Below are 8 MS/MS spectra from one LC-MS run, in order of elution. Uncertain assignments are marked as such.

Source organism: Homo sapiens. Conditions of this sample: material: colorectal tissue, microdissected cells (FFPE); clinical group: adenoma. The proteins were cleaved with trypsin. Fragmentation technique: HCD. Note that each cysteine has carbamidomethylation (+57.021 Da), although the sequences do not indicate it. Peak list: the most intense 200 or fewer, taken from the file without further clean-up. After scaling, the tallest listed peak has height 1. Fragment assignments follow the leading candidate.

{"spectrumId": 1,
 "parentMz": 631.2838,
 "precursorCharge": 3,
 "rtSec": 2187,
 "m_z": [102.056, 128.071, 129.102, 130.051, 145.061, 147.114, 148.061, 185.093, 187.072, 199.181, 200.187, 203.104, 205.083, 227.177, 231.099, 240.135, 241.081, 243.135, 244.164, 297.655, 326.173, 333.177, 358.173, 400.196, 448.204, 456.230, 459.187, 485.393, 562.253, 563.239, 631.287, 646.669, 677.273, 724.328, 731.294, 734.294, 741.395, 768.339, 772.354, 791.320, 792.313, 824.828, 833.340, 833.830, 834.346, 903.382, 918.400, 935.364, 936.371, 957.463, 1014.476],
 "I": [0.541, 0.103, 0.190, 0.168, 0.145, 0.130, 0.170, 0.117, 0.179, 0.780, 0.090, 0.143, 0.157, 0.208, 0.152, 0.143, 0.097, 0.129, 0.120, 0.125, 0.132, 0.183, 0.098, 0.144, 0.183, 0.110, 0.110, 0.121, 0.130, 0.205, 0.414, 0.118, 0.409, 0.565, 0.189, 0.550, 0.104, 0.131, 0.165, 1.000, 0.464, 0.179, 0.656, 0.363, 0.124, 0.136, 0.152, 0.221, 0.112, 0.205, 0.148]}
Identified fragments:
* 147.114 = y1 +K
* 333.177 = y3 +GE
* 448.204 = y4 +D
* 562.253 = y5 +N
* 677.273 = y6 +N(deam)
* 734.294 = y7 +G
* 791.320 = y8 +G
* 935.364 = y10 +GS
* 833.340 = y17++
* 227.177 = b2 +LI
* 741.395 = b7
* 957.463 = b9 +SE
* 1014.476 = b10 +G
* 129.102 = y1-H2O
* 459.187 = y10-H2O++
* 824.828 = y17-NH3++
* 199.181 = a2
* 145.061 = internal GS
* 187.072 = internal EG
* 243.135 = internal IE
* 102.056 = immonium E
* 200.187 = a2 M+1
* 936.371 = y10 M+1
Best hit: LIERDGGSEGSGGN(deam)NDGEK
Confidence: low
Other candidates: LIERDGGSEGSGGNN(deam)DGEK (low)
The site of the modification is ambiguous.
Source protein: Inositol polyphosphate 4-phosphatase type II (INPP4B, O15327)
Residues: 542-560

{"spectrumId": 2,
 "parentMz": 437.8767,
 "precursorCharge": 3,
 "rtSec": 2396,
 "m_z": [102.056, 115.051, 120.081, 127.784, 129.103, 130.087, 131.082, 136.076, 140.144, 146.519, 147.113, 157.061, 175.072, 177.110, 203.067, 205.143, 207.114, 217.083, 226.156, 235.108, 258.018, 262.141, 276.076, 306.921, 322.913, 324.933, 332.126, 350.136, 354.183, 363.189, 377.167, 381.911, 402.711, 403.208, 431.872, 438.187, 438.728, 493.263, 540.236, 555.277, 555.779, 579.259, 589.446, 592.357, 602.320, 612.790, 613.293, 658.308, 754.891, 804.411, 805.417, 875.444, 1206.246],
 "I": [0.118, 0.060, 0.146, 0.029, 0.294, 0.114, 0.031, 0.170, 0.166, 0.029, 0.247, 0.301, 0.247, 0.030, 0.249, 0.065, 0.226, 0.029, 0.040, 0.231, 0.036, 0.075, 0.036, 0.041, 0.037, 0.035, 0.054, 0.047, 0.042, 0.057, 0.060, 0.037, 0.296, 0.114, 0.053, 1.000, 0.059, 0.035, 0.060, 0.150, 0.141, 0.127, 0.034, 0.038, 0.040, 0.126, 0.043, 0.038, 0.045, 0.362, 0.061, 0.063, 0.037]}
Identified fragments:
* 147.113 = y1 +K
* 363.189 = y3 +SE
* 579.259 = y5 +TD
* 354.183 = y6++ +K
* 804.411 = y7 +P
* 402.711 = y7++
* 875.444 = y8 +A
* 555.277 = y10++ +SF
* 612.790 = y11++ +D
* 203.067 = b2 +SD
* 129.103 = y1-H2O
* 130.087 = y1-NH3
* 175.072 = a2
* 431.872 = precursor-H2O+++
* 207.114 = internal SF-CO
* 217.083 = internal TD
* 226.156 = internal PK
* 235.108 = internal SF
* 332.126 = internal DSF-H2O
* 350.136 = internal DSF
* 658.308 = internal PKTDSE
* 102.056 = immonium E
* 120.081 = immonium F
* 403.208 = y7++ M+1
* 555.779 = y10++ M+1
* 613.293 = y11++ M+1
* 805.417 = y7 M+1
Best hit: SDSFAPKTDSEK
Confidence: high
Modified residues: none
Bond coverage: 8 of 11
Source protein: Thyroid hormone receptor-associated protein 3 (THRAP3, Q9Y2W1)
Residues: 390-401

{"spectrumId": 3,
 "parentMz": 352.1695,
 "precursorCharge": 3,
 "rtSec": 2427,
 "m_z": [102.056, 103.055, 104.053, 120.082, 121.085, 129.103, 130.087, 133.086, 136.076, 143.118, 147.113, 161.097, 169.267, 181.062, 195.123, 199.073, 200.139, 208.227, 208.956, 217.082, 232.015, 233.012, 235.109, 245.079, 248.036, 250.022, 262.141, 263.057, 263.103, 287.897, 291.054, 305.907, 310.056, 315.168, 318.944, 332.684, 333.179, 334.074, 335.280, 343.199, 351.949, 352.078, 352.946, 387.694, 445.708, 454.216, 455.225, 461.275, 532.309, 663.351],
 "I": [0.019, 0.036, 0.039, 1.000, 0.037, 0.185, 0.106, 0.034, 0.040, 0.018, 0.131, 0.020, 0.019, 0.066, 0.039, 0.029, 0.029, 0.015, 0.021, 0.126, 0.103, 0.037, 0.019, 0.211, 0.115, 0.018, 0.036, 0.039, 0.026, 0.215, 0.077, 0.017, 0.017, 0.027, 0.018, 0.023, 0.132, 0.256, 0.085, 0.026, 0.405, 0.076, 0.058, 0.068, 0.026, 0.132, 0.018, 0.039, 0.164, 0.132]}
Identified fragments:
* 147.113 = y1 +K
* 262.141 = y2 +D
* 333.179 = y3 +A
* 461.275 = y4 +K
* 532.309 = y5 +A
* 663.351 = y6 +M
* 454.216 = y8++ +DE
* 263.103 = b2 +FD
* 129.103 = y1-H2O
* 130.087 = y1-NH3
* 315.168 = y3-H2O
* 387.694 = y7-H2O++
* 235.109 = a2
* 200.139 = internal AK
* 217.082 = internal DE-CO
* 245.079 = internal DE
* 102.056 = immonium E
* 104.053 = immonium M
* 120.082 = immonium F
* 121.085 = immonium F M+1
Best hit: FDEMAKADK
Confidence: fairly high
Other candidates: FEDMAKADK (very low)
Different peptides fit this precursor.
Modified residues: none
Bond coverage: 8 of 8
Source protein: High mobility group protein B3 (HMGB3, O15347)
Residues: 60-68

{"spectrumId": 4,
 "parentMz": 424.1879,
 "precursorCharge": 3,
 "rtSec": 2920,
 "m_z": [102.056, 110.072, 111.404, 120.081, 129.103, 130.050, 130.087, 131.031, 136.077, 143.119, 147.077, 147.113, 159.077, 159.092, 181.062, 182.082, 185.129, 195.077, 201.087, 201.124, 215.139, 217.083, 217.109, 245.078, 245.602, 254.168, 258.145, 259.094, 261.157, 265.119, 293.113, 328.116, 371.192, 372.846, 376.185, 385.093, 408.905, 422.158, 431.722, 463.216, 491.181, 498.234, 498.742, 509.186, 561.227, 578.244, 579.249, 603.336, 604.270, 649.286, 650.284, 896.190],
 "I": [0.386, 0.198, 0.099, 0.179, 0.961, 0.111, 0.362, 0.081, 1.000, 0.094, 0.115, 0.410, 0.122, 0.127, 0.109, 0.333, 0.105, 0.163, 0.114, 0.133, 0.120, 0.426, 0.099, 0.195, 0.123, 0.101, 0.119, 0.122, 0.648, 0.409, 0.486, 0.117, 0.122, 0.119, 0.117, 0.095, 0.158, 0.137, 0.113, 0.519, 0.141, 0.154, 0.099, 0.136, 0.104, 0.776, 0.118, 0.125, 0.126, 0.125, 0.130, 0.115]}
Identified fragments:
* 147.113 = y1 +K
* 261.157 = y2 +N
* 376.185 = y3 +D
* 463.216 = y4 +S
* 578.244 = y5 +D
* 649.286 = y6 +A
* 293.113 = b2 +YE
* 422.158 = b3 +E
* 509.186 = b4 +S
* 129.103 = y1-H2O
* 130.087 = y1-NH3
* 491.181 = b4-H2O
* 604.270 = b5-H2O
* 265.119 = a2
* 185.129 = internal LA
* 201.124 = internal SL
* 217.083 = internal ES
* 259.094 = internal EE
* 102.056 = immonium E
* 136.077 = immonium Y
* 579.249 = y5 M+1
Best hit: YEESLADSDNK
Confidence: high
Modified residues: none
Bond coverage: 9 of 10
Source protein: Nipped-B-like protein (NIPBL, Q6KC79)
Residues: 1985-1995

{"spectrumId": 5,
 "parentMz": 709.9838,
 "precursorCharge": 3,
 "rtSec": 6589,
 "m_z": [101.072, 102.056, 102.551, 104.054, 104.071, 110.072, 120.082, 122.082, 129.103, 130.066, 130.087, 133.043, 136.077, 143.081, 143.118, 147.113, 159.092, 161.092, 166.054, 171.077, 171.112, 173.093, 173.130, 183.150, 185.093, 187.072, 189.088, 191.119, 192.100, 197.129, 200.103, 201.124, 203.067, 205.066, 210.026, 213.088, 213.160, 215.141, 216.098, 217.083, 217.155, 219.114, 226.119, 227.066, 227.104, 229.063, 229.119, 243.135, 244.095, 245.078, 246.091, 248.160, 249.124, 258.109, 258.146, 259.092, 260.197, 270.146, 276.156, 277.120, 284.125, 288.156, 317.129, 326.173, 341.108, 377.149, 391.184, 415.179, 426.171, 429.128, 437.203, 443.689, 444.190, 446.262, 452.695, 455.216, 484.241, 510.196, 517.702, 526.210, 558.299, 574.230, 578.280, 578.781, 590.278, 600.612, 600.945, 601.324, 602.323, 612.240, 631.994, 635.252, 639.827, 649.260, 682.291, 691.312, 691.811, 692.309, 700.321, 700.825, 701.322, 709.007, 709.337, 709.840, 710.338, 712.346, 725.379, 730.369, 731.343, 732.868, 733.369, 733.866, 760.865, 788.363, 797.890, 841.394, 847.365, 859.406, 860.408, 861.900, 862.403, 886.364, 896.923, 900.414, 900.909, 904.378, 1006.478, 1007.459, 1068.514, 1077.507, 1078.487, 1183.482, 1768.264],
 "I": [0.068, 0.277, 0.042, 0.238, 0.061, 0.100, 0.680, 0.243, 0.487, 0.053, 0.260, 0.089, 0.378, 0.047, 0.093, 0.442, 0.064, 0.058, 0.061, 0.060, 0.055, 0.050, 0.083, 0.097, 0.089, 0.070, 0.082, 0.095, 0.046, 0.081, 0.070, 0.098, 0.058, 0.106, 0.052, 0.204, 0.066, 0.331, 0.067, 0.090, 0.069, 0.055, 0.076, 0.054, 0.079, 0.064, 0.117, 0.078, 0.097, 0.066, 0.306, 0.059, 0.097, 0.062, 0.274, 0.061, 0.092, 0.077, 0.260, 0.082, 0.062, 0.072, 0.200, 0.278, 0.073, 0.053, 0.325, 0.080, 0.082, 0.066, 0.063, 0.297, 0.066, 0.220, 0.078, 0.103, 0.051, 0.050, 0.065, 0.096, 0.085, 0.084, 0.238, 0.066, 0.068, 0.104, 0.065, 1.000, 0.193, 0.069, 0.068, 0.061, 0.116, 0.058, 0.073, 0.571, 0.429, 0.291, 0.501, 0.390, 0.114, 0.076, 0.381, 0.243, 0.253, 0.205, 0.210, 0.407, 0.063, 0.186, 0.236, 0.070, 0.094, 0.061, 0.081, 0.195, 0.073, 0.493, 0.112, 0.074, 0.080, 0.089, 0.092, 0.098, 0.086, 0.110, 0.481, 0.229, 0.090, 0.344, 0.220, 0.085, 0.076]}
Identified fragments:
* 147.113 = y1 +K
* 276.156 = y2 +E
* 391.184 = y3 +D
* 601.324 = y5 +PI
* 730.369 = y6 +E
* 859.406 = y7 +E
* 1006.478 = y8 +F
* 1077.507 = y9 +A
* 246.091 = b2 +MN
* 317.129 = b3 +A
* 574.230 = b5 +QE
* 847.365 = b8 +TAT
* 904.378 = b9 +G
* 129.103 = y1-H2O
* 130.087 = y1-NH3
* 258.146 = y2-H2O
* 130.066 = y2-NH3++
* 712.346 = y6-H2O
* 841.394 = y7-H2O
* 229.063 = b2-NH3
* 326.173 = internal PID
* 377.149 = internal ATGM(ox)
* 455.216 = internal EPID
* 101.072 = immonium Q
* 102.056 = immonium E
* 104.054 = immonium M
* 120.082 = immonium F
* 602.323 = y5 M+1
* 860.408 = y7 M+1
Best hit: MNAQETATGM(ox)AFEEPIDEK
Confidence: high
Modified residues: oxidation on M10
Bond coverage: 13 of 18
Source protein: 17S U2 SnRNP complex component HTATSF1 (HTATSF1, O43719)
Residues: 411-429

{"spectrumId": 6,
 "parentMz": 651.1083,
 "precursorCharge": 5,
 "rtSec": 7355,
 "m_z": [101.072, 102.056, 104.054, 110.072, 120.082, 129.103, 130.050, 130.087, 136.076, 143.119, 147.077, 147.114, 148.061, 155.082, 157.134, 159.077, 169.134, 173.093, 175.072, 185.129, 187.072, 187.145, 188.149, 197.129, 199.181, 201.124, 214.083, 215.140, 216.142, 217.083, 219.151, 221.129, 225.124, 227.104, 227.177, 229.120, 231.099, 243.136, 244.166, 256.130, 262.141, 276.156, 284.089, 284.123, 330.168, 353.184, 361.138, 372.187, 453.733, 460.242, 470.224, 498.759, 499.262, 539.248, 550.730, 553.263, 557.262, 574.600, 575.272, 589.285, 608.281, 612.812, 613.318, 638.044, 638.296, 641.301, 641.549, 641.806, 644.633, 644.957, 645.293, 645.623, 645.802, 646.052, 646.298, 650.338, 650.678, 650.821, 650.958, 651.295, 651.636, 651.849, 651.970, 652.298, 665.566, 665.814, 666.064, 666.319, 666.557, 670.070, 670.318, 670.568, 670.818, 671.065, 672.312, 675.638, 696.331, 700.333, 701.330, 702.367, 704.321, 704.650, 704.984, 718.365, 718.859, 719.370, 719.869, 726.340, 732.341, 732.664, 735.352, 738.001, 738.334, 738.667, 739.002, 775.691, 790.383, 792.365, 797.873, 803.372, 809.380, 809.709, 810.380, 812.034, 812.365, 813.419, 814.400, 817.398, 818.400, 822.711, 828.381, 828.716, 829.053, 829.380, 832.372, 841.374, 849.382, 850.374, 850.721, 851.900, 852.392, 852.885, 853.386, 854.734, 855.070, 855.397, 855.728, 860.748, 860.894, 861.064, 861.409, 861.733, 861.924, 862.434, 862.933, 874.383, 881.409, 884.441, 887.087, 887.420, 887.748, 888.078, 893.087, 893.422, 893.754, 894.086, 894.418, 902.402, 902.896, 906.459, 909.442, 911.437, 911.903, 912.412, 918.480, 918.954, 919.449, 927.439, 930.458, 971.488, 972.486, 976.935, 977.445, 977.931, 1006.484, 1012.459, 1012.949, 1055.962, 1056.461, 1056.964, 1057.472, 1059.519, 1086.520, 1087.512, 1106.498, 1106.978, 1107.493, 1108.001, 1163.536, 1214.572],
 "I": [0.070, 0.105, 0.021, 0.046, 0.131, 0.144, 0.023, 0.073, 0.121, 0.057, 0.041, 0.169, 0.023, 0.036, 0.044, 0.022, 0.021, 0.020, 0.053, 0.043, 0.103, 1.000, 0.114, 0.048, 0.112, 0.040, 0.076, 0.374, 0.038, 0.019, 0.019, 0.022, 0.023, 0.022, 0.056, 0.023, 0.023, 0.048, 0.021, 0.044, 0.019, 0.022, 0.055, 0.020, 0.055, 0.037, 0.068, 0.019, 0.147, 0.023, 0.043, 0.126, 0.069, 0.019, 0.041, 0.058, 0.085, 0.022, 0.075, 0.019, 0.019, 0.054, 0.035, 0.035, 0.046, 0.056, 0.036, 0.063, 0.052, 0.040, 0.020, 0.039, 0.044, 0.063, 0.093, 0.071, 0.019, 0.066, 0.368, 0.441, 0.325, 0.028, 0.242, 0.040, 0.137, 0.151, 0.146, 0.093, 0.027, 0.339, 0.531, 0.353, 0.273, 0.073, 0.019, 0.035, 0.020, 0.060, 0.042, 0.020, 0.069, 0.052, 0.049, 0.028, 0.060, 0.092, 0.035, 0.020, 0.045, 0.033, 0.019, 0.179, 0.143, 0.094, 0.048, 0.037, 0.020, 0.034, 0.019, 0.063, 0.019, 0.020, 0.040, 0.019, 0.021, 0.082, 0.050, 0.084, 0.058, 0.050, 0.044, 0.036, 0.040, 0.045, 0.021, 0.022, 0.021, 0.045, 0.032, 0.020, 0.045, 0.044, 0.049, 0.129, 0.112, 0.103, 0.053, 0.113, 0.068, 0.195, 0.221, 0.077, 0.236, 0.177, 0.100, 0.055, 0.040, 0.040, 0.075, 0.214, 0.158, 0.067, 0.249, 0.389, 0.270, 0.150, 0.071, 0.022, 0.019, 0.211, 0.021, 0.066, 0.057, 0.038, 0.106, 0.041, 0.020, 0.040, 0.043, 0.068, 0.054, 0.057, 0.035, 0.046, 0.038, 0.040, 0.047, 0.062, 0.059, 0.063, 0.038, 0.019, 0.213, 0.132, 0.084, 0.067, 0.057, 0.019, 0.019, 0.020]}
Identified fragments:
* 147.114 = y1 +K
* 276.156 = y2 +E
* 498.759 = y7++
* 612.812 = y9++ +LD
* 670.318 = y10++ +D
* 792.365 = y12++ +DE
* 860.894 = y13++ +H
* 976.935 = y15++ +MT
* 1012.459 = y16++ +A
* 1055.962 = y17++ +S
* 704.321 = y17+++
* 1106.498 = y18++ +T
* 738.001 = y18+++
* 775.691 = y19+++ +L
* 809.380 = y20+++ +T
* 828.381 = y21+++ +G
* 860.748 = y22+++ +P
* 893.087 = y23+++ +P
* 608.281 = y27^5
* 215.140 = b2 +TL
* 575.272 = b6
* 672.312 = b7 +P
* 927.439 = b10 +PGT
* 129.103 = y1-H2O
* 130.087 = y1-NH3
* 726.340 = y11-NH3++
* 851.900 = y13-H2O++
* 852.392 = y13-NH3++
* 902.402 = y14-H2O++
* 197.129 = b2-H2O
* 557.262 = b6-H2O
* 909.442 = b10-H2O
* 187.145 = a2
* 256.130 = internal PGT
* 284.123 = internal GEP
* 353.184 = internal PPGT
* 361.138 = internal SSGE
* 102.056 = immonium E
* 104.054 = immonium M
* 110.072 = immonium H
* 136.076 = immonium Y
* 188.149 = a2 M+1
* 216.142 = b2 M+1
* 499.262 = y7++ M+1
* 613.318 = y9++ M+1
* 670.818 = y10++ M+1
* 704.650 = y17+++ M+1
* 704.984 = y17+++ M+2
* 738.334 = y18+++ M+1
* 738.667 = y18+++ M+2
* 739.002 = y18+++ M+3
* 809.709 = y20+++ M+1
* 828.716 = y21+++ M+1
* 829.053 = y21+++ M+2
* 829.380 = y21+++ M+3
* 893.422 = y23+++ M+1
* 893.754 = y23+++ M+2
* 894.086 = y23+++ M+3
* 977.445 = y15++ M+1
* 1056.461 = y17++ M+1
* 1056.964 = y17++ M+2
* 1057.472 = y17++ M+3
Best hit: TLSSGEPPGTLTSAMTHDEDLDRRYNMEK
Confidence: high
Modified residues: none
Bond coverage: 17 of 28
Source protein: Coiled-coil domain-containing protein 93 (CCDC93, Q567U6)
Residues: 433-461

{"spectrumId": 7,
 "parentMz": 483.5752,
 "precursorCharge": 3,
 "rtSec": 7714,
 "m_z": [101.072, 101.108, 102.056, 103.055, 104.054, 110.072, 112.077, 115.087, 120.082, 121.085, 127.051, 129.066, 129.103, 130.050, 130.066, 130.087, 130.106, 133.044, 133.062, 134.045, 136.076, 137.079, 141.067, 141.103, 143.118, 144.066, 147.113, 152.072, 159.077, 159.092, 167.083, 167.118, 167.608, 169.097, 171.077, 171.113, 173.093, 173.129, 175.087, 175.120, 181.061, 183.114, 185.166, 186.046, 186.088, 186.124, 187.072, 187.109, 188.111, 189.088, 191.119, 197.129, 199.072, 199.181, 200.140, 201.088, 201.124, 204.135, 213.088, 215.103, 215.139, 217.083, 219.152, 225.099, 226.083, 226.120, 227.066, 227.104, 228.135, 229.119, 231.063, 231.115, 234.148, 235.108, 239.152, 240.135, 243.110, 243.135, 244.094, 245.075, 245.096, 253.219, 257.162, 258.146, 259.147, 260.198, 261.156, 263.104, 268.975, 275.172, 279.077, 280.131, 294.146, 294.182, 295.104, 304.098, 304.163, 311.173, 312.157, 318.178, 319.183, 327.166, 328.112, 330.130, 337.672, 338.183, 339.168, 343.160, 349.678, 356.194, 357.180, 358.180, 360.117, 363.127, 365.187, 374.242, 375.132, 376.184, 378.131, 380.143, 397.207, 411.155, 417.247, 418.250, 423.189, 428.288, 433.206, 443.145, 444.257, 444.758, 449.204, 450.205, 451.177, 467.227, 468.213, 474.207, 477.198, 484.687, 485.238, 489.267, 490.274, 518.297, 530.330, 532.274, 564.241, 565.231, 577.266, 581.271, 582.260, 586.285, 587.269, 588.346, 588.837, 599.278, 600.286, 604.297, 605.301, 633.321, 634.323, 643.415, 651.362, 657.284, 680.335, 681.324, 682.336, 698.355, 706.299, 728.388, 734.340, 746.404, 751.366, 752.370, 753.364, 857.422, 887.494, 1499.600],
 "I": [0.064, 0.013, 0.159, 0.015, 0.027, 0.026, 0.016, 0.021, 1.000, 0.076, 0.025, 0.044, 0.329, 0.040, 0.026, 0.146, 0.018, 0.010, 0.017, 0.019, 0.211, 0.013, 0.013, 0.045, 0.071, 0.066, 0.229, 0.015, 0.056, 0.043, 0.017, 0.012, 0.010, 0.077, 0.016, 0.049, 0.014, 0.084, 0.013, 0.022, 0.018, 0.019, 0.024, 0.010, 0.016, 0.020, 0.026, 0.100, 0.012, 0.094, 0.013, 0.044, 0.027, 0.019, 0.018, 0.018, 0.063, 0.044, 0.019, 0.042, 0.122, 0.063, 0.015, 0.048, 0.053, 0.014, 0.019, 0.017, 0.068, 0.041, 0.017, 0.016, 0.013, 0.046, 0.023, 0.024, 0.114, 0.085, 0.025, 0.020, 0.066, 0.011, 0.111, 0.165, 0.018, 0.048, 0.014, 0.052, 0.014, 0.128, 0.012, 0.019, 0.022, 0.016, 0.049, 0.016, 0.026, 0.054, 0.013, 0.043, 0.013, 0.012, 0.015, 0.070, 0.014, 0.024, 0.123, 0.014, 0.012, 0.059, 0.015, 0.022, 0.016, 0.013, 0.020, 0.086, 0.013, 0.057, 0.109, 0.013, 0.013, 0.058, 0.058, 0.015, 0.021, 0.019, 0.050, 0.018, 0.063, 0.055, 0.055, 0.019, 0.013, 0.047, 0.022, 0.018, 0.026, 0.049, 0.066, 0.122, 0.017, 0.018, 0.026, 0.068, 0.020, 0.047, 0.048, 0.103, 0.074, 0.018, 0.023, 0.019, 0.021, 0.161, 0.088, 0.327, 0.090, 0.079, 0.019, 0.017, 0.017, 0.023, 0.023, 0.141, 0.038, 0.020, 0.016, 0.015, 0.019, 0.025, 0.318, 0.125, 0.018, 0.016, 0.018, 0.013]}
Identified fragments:
* 147.113 = y1 +K
* 275.172 = y2 +Q
* 374.242 = y3 +V
* 489.267 = y4 +D
* 604.297 = y5 +D
* 751.366 = y6 +F
* 376.184 = y6++
* 243.110 = b2 +QN
* 356.194 = b3 +L
* 485.238 = b4 +E
* 599.278 = b5 +N
* 698.355 = b6 +V
* 129.103 = y1-H2O
* 130.087 = y1-NH3
* 257.162 = y2-H2O
* 258.146 = y2-NH3
* 586.285 = y5-H2O
* 587.269 = y5-NH3
* 734.340 = y6-NH3
* 225.099 = b2-H2O
* 226.083 = b2-NH3
* 338.183 = b3-H2O
* 339.168 = b3-NH3
* 467.227 = b4-H2O
* 468.213 = b4-NH3
* 581.271 = b5-H2O
* 582.260 = b5-NH3
* 680.335 = b6-H2O
* 681.324 = b6-NH3
* 101.072 = a1
* 187.109 = internal DV-CO
* 200.140 = internal NL-CO
* 215.103 = internal DV
* 215.139 = internal LE-CO
* 228.135 = internal NL
* 231.063 = internal DD
* 235.108 = internal FD-CO
* 243.135 = internal LE
* 244.094 = internal EN
* 263.104 = internal FD
* 330.130 = internal DDV
* 343.160 = internal ENV
* 357.180 = internal NLE
* 378.131 = internal FDD
* 477.198 = internal VFDD
* 101.108 = immonium K
* 102.056 = immonium E
* 120.082 = immonium F
* 121.085 = immonium F M+1
* 188.111 = internal DV-CO M+1
* 259.147 = y2-NH3 M+1
* 490.274 = y4 M+1
* 600.286 = b5 M+1
* 605.301 = y5 M+1
* 752.370 = y6 M+1
Best hit: QNLENVFDDVQK
Confidence: high
Modified residues: none
Bond coverage: 10 of 11
Source protein: Golgin subfamily A member 4 (GOLGA4, Q13439)
Residues: 1829-1840
Probable co-eluting peptide: DTEDVPM(ox)ILVGNK [z=3] - b2 217.083, y2 261.156, y3 318.178, y4 417.247, y5 530.330, y6 643.415

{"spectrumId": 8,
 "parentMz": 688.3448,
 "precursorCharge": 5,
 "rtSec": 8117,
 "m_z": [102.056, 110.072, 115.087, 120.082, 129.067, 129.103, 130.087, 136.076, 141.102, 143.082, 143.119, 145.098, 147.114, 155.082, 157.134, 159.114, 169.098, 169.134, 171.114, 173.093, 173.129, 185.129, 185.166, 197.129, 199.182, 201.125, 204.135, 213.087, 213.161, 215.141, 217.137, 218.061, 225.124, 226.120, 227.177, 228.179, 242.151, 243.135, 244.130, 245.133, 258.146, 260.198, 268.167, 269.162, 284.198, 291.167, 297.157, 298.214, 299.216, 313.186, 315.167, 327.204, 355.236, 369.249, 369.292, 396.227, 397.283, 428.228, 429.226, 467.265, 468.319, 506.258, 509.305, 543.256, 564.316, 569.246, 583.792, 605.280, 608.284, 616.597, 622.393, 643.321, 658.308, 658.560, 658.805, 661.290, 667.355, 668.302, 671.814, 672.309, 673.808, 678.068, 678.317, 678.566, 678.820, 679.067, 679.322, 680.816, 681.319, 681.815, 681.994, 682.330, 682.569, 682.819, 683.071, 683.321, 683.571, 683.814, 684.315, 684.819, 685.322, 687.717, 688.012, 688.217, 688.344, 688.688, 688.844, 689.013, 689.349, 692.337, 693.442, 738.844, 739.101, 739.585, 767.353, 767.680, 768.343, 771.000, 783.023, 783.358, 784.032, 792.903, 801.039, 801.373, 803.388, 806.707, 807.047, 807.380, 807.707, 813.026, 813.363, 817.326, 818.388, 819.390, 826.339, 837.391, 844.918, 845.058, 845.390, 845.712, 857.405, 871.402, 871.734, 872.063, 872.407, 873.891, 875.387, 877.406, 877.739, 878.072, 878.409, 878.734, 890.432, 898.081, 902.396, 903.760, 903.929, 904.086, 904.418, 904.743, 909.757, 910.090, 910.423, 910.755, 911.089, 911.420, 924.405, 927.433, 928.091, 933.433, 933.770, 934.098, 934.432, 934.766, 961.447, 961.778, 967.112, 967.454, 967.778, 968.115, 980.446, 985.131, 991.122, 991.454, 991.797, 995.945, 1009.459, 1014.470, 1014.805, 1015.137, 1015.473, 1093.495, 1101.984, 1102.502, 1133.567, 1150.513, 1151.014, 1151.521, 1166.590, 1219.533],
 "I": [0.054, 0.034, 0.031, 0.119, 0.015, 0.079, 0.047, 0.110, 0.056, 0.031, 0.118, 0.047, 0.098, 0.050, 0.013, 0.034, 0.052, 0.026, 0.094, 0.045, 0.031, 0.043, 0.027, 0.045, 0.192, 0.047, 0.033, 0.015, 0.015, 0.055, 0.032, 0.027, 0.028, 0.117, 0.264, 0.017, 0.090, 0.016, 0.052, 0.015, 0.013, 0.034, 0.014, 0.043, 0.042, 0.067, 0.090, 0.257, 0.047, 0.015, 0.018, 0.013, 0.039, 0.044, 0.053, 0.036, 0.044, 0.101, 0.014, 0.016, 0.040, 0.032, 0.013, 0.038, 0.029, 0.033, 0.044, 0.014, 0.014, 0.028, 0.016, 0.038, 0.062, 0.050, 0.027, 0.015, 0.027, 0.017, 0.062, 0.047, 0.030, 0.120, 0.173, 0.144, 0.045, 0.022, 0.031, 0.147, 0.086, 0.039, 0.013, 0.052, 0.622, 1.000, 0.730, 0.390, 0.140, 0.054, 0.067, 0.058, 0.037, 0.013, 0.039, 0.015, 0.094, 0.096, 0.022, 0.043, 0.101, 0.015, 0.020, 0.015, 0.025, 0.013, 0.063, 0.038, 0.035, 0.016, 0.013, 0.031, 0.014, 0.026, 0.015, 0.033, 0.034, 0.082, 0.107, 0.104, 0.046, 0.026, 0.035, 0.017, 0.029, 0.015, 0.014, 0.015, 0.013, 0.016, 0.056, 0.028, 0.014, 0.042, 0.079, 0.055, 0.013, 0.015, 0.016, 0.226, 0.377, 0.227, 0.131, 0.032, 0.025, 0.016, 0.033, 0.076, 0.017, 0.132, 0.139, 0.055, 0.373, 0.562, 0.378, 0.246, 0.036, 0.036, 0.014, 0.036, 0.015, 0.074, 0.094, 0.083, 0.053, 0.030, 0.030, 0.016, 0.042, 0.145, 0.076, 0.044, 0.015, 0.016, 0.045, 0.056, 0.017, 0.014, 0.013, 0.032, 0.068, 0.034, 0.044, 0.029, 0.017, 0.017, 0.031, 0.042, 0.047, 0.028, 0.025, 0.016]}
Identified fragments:
* 147.114 = y1 +K
* 204.135 = y2 +G
* 291.167 = y3 +S
* 428.228 = y4 +H
* 543.256 = y5 +N(deam)
* 680.816 = y12++
* 783.023 = y20+++
* 806.707 = y21+++ +A
* 845.058 = y22+++ +D
* 877.406 = y23+++ +P
* 909.757 = y24+++ +P
* 933.433 = y25+++ +A
* 967.112 = y26+++ +T
* 1014.470 = y28+++ +AA
* 227.177 = b2 +LL
* 298.214 = b3 +A
* 397.283 = b4 +V
* 468.319 = b5 +A
* 129.103 = y1-H2O
* 130.087 = y1-NH3
* 671.814 = y12-H2O++
* 622.393 = b7-H2O
* 693.442 = b8-H2O
* 199.182 = a2
* 688.344 = precursor^5
* 226.120 = internal AAT-H2O
* 242.151 = internal AVA
* 244.130 = internal AAT
* 284.198 = internal LAV
* 313.186 = internal AVAA
* 315.167 = internal AATA
* 355.236 = internal LAVA
* 102.056 = immonium E
* 110.072 = immonium H
* 120.082 = immonium F
* 228.179 = b2 M+1
* 245.133 = internal AAT M+1
* 299.216 = b3 M+1
* 681.319 = y12++ M+1
* 681.815 = y12++ M+2
* 783.358 = y20+++ M+1
* 807.047 = y21+++ M+1
* 807.380 = y21+++ M+2
* 807.707 = y21+++ M+3
* 877.739 = y23+++ M+1
* 878.072 = y23+++ M+2
* 878.409 = y23+++ M+3
* 910.090 = y24+++ M+1
* 910.423 = y24+++ M+2
* 910.755 = y24+++ M+3
* 933.770 = y25+++ M+1
* 934.098 = y25+++ M+2
* 934.432 = y25+++ M+3
* 1014.805 = y28+++ M+1
* 1015.137 = y28+++ M+2
* 1015.473 = y28+++ M+3
Best hit: LLAVAATAPPDAPNREEVFDERAANFEN(deam)HSGK
Confidence: low
Other candidates: LLAVAATAPPDAPNREEVFDERAAN(deam)FENHSGK (very low)
The site of the modification is ambiguous.
Source protein: Vinculin (VCL, P18206)
Residues: 608-639